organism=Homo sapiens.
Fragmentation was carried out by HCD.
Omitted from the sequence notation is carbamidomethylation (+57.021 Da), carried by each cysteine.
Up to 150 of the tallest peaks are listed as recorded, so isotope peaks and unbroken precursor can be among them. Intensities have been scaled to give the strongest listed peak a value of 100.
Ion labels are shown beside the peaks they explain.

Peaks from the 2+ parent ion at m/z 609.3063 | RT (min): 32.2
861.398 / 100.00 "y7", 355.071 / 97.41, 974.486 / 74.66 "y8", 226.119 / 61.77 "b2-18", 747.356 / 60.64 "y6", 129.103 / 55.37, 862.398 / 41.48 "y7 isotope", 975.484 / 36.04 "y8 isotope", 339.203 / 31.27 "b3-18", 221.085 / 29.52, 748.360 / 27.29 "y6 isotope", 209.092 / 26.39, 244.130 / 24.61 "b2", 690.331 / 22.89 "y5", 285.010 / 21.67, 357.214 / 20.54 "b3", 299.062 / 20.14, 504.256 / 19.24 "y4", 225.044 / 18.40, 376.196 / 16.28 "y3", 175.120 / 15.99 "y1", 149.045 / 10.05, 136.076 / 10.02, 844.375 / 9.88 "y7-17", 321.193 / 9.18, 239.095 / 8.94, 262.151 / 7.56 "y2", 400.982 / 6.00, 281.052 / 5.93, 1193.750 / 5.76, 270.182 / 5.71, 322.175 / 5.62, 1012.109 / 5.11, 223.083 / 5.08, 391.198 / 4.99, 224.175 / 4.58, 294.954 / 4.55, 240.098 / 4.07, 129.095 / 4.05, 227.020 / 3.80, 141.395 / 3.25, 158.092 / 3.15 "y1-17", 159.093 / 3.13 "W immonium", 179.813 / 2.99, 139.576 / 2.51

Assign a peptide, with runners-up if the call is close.
DKLNGWQNSR
Posterior probability: 99%
Other possibilities: none found